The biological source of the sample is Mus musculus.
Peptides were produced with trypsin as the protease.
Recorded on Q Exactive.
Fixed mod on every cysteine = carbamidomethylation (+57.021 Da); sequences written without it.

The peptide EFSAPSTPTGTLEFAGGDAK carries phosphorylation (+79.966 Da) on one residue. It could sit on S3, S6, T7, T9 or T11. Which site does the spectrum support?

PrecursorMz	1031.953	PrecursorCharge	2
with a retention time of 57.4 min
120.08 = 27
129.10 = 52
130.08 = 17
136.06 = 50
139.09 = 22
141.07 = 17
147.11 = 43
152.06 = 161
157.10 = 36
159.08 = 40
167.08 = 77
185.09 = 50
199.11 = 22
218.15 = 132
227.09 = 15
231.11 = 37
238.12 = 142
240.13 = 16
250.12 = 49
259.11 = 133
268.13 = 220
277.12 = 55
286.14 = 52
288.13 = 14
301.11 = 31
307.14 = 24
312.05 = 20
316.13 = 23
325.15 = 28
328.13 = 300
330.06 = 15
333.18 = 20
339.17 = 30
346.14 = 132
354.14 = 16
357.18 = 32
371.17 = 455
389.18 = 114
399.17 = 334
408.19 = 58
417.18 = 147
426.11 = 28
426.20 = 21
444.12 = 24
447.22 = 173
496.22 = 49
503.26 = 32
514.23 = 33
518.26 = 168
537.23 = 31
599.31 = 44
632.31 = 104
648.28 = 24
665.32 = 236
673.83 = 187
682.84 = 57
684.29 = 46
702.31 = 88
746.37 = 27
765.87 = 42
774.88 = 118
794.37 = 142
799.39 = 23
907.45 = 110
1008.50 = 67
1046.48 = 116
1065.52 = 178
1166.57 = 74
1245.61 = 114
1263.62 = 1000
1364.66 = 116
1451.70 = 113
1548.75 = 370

Evidence: y16^2+ at 774.88, y15 at 1451.70 and y16 at 1548.75. Fits S3. Does not fit S6. Checked against y16^2+ at 774.88, y14 at 1364.66 and y16 at 1548.75: S3 fits, no fit for T7. y16^2+ at 774.88, y13 at 1263.62 and y16 at 1548.75 can be explained by S3 but not by T9. Modified at S3: EFS(ph)APSTPTGTLEFAGGDAK.

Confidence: high
Explained peaks: y1 at 147.11, y2 at 218.15, y3 at 333.18, y5 at 447.22, y6 at 518.26, y7 at 665.32, y8 at 794.37, y9 at 907.45, y10 at 1008.50, y11 at 1065.52, y12 at 1166.57, y13 at 1263.62, y13^2+ at 632.31, y14 at 1364.66, y14^2+ at 682.84, y15 at 1451.70, y16 at 1548.75, y16^2+ at 774.88, b2 at 277.12, b3 at 444.12, y1-H2O at 129.10, y1-NH3 at 130.08, y13-H2O at 1245.61, y14-H2O^2+ at 673.83, y16-H2O^2+ at 765.87, b2-H2O at 259.11, b3-H3PO4 at 346.14, b3-H2O at 426.11, b4-H3PO4 at 417.18, b5-H3PO4 at 514.23, b7-H3PO4 at 702.31, int. TG-H2O at 141.07, int. PS-CO at 157.10, int. TG at 159.08, int. PS-H2O at 167.08, int. PS at 185.09, int. TP at 199.11, int. PST-H2O at 268.13, int. PST at 286.14, int. AGGD at 301.11, int. APST at 357.18, immonium F at 120.08